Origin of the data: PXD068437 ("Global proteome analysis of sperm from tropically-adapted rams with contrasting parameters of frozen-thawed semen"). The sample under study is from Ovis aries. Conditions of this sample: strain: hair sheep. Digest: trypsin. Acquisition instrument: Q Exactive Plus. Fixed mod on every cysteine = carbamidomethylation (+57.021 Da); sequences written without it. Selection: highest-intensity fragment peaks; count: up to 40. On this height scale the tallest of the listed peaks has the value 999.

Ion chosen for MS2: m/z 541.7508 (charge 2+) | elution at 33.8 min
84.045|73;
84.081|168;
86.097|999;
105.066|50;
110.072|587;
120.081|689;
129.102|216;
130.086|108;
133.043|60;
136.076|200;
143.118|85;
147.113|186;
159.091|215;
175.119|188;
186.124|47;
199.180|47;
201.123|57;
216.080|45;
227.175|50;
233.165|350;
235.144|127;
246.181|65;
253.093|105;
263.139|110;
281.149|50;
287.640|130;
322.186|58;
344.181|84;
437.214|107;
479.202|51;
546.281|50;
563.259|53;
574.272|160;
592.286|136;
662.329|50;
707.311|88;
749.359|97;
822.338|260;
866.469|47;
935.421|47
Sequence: FIDDLCGSR (confident)
Modified residues: only the fixed ones
Theoretical neutral mass: 1081.4862 Da
Error: +0.7 ppm
Share of listed intensity explained: 50%
Bond coverage: 6 of 8
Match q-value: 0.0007
Neutral mass: 1081.487 Da
Assignments: imm L/I = 86.10, imm F = 120.08, a2 = 233.17, y7 = 822.34, y1 = 175.12, y5-H2O = 574.27, y5 = 592.29, y5-H2O 2+ = 287.64, y6 = 707.31, imm C(cam) = 133.04, y4 = 479.20, y8 = 935.42